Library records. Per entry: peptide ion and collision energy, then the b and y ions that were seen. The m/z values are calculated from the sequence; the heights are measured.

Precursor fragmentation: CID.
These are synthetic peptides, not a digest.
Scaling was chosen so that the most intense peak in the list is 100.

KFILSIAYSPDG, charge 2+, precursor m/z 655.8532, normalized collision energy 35
191.0663	1	y2
276.1707	1	b2
288.1190	54	y3
375.1510	63	y4
389.2547	6	b3
502.3388	20	b4
512.2973	2	b9²⁺
538.2144	15	y5
560.8237	4	b10²⁺
589.3708	10	b5
609.2515	52	y6
618.3372	20	b11²⁺
702.4549	55	b6
722.3356	9	y7
773.4920	27	b7
809.3676	17	y8
922.4517	8	y9
936.5553	100	b8
1023.5873	80	b9
1035.5356	2	y10

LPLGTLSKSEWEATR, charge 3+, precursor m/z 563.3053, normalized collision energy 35
211.1441	9	b2
324.2282	4	b3
331.6665	4	y5²⁺
347.2037	5	y3
476.2463	9	y4
482.2973	4	b5
503.7513	4	y8²⁺
513.7951	9	b10²⁺
547.2673	11	y9²⁺
595.3813	4	b6
603.8093	11	y10²⁺
606.8348	2	b11²⁺
654.3331	16	y11²⁺
662.3256	14	y5
671.3561	4	b12²⁺
682.8439	87	y12²⁺
739.3859	100	y13²⁺
787.9123	37	y14²⁺
791.3682	2	y6
810.5084	4	b8
878.4003	5	y7

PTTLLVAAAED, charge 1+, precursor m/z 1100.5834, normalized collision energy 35
413.2395	2	b4
526.3235	11	b5
575.2672	4	y6
625.3920	26	b6
688.3512	3	y7
696.4291	35	b7
767.4662	64	b8
801.4352	3	y8
838.5033	81	b9
902.4829	1	y9
967.5459	100	b10
1003.5306	2	y10

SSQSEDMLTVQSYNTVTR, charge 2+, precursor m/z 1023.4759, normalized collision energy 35
375.2350	3	y3
476.2827	6	y4
519.2045	2	b5
590.3256	14	y5
634.2314	4	b6
753.3890	15	y6
765.2720	6	b7
828.8985	1	y14²⁺
840.4210	47	y7
872.4146	3	y15²⁺
878.3560	20	b8
968.4796	100	y8
979.4037	19	b9
1067.5480	34	y9
1078.4722	13	b10
1168.5957	58	y10
1206.5306	11	b11
1281.6797	17	y11
1293.5627	6	b12
1412.7202	6	y12
1456.6261	3	b13
1527.7472	5	y13
1570.6689	2	b14
1656.7898	1	y14
1671.7167	2	b15
1743.8218	2	y15
1770.7850	3	b16
1871.8804	2	y16

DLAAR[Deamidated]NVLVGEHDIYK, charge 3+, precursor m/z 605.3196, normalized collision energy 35
229.1183	14	b2
300.1554	8	b3
371.1925	3	b4
431.2087	3	y7²⁺
480.7429	2	y8²⁺
505.7851	3	b10²⁺
537.2849	2	y9²⁺
538.2871	1	y4
570.3064	1	b11²⁺
586.8192	2	y10²⁺
643.8406	18	y11²⁺
722.3832	19	y12²⁺
757.9017	59	y13²⁺
793.4203	100	y14²⁺
854.4730	3	b8
861.4101	2	y7

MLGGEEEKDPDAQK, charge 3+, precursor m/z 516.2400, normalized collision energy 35
245.1318	6	b2
346.2085	1	y3
465.7300	2	y8²⁺
495.2159	2	b9²⁺
558.2882	5	y5
601.2557	1	b11²⁺
623.2833	1	y11²⁺
651.7941	100	y12²⁺
708.3361	17	y13²⁺